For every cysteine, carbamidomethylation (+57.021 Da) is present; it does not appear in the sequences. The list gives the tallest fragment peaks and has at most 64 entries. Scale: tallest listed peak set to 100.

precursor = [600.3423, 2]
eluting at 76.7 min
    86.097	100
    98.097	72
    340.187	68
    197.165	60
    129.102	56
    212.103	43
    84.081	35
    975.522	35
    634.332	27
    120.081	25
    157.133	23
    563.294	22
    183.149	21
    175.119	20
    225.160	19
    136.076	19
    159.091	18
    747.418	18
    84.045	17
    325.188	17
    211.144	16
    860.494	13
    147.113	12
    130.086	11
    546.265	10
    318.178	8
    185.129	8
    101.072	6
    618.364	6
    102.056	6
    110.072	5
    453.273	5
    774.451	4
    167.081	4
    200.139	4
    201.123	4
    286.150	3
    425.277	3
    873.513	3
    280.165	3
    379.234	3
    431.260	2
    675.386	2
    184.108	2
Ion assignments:
m/z 175.119: y1 +R
m/z 563.294: y4 +PYQ
m/z 634.332: y5 +A
m/z 747.418: y6 +L
m/z 860.494: y7 +L
m/z 975.522: y8 +D
m/z 225.160: b2 +[Delta:H(2)C(2)]-VV
m/z 340.187: b3 +D
m/z 453.273: b4 +L
m/z 286.150: y2-NH3
m/z 546.265: y4-NH3
m/z 98.097: a1
m/z 197.165: a2
m/z 425.277: a4
m/z 157.133: LA-CO internal
m/z 185.129: LA internal
m/z 84.045: imm Q-NH3
m/z 86.097: imm L/I
m/z 101.072: imm Q
m/z 136.076: imm Y
Peptide call: [Delta:H(2)C(2)]-VVDLLAPYQR, probability 85%
Mods: an acetaldehyde adduct on the N-terminus; Monoisotopic mass: 1198.6710 Da; Error: -0.8 ppm; Share of listed intensity explained: 64%; Backbone bonds with an ion: 6 of 9; Observed mass: 1198.670 Da

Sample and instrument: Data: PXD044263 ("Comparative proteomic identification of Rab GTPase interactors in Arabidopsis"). Sample: Arabidopsis thaliana. Recorded for this sample: strain: Col-0; material: roots; treatment: naphthyl acetic acid; dose: 5 µM; time: 3 days after treatment (17 days growth); medium: 0.3x Murashige and Skoog, 1% sucrose, liquid; extract: anti-GFP co-immunoprecipitation of crosslinked microsomes. Proteins were cut into peptides with trypsin. The data come from Q Exactive.